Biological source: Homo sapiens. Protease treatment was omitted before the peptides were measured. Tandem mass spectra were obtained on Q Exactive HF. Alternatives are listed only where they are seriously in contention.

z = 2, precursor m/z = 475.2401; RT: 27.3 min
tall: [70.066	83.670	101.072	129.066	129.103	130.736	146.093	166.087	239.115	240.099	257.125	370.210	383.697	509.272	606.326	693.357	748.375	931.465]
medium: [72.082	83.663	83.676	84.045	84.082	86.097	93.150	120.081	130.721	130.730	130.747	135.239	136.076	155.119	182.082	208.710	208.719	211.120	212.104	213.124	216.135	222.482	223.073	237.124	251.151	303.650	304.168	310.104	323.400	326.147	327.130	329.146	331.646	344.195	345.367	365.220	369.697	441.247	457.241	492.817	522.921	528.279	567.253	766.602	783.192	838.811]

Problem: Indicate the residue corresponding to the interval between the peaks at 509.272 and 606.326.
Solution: Here the gap is 97.054, a match for proline (P) with its residue mass of 97.053.

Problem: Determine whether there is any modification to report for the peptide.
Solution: Nope.

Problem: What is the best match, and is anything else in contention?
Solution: QQSPGSKAF
Confidence in the match: 99%

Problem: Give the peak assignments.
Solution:
mz,ion
70.066,immonium P
84.045,immonium Q-17
84.082,immonium K-17
101.072,a1
120.081,immonium F
166.087,y1
237.124,y2
239.115,b2-18
240.099,b2-17
257.125,b2
326.147,b3-18
327.130,b3-17
329.146,int(SPGS)
344.195,int(GSKA)
365.220,y3
370.210,int(PGSK)
383.697,b8-18^2+
441.247,int(PGSKA)
509.272,y5
567.253,b6-18
606.326,y6
693.357,y7

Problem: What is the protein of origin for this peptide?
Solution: N-terminal EF-hand calcium-binding protein 3 (NECAB3, Q96P71), residues 359 to 367.